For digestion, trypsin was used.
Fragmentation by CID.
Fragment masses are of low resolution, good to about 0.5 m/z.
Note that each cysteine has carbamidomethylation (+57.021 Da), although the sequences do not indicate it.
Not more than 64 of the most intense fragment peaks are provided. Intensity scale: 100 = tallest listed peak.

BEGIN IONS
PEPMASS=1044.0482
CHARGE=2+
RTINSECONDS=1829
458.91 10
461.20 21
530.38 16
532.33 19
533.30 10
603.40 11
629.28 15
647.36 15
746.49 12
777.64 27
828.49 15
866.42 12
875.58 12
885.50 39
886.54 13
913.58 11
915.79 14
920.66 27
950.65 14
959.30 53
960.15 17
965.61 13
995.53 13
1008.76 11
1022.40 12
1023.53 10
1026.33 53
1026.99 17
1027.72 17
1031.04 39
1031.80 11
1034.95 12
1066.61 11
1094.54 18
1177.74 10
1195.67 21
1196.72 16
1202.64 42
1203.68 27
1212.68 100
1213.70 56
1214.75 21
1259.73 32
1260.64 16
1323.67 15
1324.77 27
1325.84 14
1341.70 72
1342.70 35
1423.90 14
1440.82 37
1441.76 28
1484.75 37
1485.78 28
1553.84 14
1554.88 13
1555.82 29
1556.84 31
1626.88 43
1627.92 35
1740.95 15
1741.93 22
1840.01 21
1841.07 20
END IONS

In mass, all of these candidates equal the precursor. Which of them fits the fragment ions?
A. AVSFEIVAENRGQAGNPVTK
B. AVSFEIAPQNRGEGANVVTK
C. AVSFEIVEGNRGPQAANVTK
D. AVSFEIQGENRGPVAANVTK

Candidate C, AVSFEIVEGNRGPQAANVTK. Matched b and y ion counts: 13 for A, 12 for B, 24 for C and 16 for D.

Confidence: very high, 99%
Identified fragments:
  461.20 y4
  532.33 y5
  603.40 y6
  629.28 b6-H2O
  647.36 b6
  746.49 b7
  777.64 y15 2+
  828.49 y8
  875.58 b8
  885.50 y9
  886.54 y9 isotope
  915.79 y17 2+
  920.66 b18 2+
  959.30 y18 2+
  1008.76 y19 2+
  1034.95 prec-H2O 2+
  1195.67 y12-NH3
  1196.72 y12-NH3 isotope
  1202.64 b11
  1203.68 b11 isotope
  1212.68 y12
  1213.70 y12 isotope
  1259.73 b12
  1260.64 b12 isotope
  1323.67 y13-H2O
  1341.70 y13
  1342.70 y13 isotope
  1440.82 y14
  1441.76 y14 isotope
  1484.75 b14
  1485.78 b14 isotope
  1553.84 y15
  1554.88 y15 isotope
  1555.82 b15
  1556.84 b15 isotope
  1626.88 b16
  1627.92 b16 isotope
  1740.95 b17
  1840.01 b18
  1841.07 b18 isotope